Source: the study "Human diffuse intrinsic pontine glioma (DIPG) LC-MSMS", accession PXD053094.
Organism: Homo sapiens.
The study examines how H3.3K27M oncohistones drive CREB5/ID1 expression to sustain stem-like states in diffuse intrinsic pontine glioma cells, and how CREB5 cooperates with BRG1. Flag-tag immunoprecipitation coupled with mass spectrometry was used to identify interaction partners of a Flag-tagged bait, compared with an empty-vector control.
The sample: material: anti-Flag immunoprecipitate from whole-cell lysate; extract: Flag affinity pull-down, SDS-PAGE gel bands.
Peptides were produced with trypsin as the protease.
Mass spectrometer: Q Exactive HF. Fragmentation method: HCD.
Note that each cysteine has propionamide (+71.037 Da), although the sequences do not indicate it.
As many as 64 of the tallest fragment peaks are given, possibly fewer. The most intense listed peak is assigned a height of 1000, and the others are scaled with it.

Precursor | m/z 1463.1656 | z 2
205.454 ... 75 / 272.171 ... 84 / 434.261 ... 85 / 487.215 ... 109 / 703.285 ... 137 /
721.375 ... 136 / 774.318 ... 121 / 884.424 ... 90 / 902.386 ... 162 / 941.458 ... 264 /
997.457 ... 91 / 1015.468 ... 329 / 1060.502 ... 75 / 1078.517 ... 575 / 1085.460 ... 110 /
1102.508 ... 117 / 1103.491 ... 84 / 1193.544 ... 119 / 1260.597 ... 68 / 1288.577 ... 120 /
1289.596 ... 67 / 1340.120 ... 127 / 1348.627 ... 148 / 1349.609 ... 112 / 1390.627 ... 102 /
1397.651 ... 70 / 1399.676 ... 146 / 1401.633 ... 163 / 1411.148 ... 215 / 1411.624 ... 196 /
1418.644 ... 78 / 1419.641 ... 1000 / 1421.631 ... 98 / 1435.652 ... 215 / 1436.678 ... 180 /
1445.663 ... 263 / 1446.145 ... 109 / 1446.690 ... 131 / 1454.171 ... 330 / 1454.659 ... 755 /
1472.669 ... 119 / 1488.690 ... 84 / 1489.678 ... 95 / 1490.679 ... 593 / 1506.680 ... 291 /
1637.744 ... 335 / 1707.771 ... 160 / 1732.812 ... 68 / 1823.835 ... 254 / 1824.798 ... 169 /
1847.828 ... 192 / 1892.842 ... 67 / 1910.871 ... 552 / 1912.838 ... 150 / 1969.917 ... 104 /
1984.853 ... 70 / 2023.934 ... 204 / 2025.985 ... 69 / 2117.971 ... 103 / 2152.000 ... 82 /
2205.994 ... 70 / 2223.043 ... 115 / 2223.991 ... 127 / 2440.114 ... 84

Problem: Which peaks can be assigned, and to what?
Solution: 434.261: y4 | 487.215: b4 | 703.285: b6 | 721.375: y7 | 774.318: b7 | 884.424: y8 | 902.386: b8 | 941.458: y9 | 997.457: b9-H2O | 1015.468: b9 | 1060.502: y10-H2O | 1078.517: y10 | 1085.460: b10-NH3 | 1102.508: b10 | 1193.544: y11 | 1288.577: b11 | 1340.120: y24-NH3^2 | 1348.627: y24^2 | 1401.633: y13-H2O | 1419.641: y13 | 1435.652: b12 | 1454.171: p-H2O^2 | 1454.659: p-NH3^2 | 1472.669: y14-H2O | 1488.690: b13-H2O | 1489.678: b13-NH3 | 1490.679: y14 | 1506.680: b13 | 1637.744: y15 | 1823.835: y16 | 1847.828: b16 | 1892.842: y17-H2O | 1910.871: y17 | 1984.853: b17 | 2023.934: y18 | 2152.000: y19 | 2205.994: y20-NH3 | 2223.043: y20

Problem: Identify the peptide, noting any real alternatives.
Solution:
  NDKESEAQISWFAPEDHGYGTEVSTK [0.99]

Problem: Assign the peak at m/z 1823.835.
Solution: It is y16 at m/z 1823.835: the last 16 residues (WFAPEDHGYGTEVSTK), charge 1+.